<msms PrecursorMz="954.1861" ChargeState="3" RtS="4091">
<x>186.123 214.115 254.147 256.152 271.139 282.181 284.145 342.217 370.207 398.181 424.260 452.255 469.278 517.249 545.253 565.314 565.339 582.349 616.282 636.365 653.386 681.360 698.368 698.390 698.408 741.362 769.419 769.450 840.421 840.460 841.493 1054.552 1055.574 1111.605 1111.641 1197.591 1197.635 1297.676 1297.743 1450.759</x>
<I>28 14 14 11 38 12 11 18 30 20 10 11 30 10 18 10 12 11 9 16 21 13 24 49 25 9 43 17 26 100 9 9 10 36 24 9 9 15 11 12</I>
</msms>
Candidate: (cam)-GVGVVIAPWNFPVGISVGTIAAPLAAGNR
How sure: tentative
Peak annotations: y9 = 840.46; y7 = 698.39; y8 = 769.42; b3 = 271.14; y12 = 1111.61; b4 = 370.21; b5 = 469.28; a2 = 186.12; b7 = 653.39; internal PWN = 398.18; b2 = 214.12; internal PVG = 254.15; y7-NH3 = 681.36; b14 = 1450.76; b6 = 582.35; y14 = 1297.74; b11 = 1197.64; internal PWNFPV = 741.36

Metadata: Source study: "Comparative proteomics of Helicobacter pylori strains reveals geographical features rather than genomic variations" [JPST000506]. The sample: organism: Helicobacter pylori. Proteins were proteolysed with trypsin.